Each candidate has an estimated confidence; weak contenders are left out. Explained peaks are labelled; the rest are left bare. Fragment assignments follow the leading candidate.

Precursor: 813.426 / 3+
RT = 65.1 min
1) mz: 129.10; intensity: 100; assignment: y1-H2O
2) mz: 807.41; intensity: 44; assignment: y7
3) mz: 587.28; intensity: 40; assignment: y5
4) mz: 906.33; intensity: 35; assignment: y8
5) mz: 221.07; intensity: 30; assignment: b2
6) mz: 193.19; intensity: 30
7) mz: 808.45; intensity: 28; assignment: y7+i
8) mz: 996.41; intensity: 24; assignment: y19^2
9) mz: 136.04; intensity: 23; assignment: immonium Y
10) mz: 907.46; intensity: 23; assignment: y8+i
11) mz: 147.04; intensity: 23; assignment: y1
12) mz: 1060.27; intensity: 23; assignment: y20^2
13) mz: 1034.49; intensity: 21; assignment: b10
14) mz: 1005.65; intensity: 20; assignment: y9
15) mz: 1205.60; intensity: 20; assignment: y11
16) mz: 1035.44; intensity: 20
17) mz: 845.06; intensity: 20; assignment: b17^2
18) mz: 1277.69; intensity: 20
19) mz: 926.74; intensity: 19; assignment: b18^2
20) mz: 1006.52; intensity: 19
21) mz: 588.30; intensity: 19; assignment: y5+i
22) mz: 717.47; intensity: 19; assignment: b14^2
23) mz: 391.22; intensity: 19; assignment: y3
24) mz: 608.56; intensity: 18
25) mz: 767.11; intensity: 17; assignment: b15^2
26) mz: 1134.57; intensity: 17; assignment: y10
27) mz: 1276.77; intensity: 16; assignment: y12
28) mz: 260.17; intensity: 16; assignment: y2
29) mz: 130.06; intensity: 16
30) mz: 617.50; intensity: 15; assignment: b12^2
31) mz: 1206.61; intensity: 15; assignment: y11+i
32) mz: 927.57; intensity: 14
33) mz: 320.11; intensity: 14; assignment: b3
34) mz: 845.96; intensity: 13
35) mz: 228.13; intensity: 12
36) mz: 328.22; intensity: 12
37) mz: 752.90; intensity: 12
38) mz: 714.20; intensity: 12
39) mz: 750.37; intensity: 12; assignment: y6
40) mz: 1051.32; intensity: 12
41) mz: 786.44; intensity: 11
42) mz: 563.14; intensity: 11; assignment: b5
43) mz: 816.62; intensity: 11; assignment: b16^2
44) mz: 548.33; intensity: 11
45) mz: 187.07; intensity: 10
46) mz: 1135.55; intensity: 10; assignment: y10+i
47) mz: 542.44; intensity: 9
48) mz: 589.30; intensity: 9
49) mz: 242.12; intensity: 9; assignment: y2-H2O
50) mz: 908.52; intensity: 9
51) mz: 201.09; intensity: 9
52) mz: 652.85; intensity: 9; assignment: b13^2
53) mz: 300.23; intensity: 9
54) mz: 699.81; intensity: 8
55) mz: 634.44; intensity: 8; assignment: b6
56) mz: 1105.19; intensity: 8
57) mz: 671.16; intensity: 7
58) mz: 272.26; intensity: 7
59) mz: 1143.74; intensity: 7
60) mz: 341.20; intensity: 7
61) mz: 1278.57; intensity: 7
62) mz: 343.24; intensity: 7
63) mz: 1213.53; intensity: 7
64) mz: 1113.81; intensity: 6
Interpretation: GYVKDADDGLKAAEVVGYPVMIK
Assignment confidence: 99%
Modified residues: none
Calculated mass: 2437.2563 Da
Cleavages seen: 17 of 22
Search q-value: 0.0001
Protein: acetyl-CoA carboxylase (acaca.S, A0A1L8H7I7)
Location: 289-311

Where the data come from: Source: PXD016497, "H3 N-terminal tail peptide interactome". The specimen is from Xenopus laevis. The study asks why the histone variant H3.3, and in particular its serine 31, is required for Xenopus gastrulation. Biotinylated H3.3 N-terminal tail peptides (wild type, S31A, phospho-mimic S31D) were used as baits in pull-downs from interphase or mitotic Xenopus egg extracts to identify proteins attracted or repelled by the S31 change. Peptides were produced with trypsin as the protease. How were the spectra acquired? On Orbitrap Fusion, using HCD. MS2 resolution: low (0.5 m/z tolerance).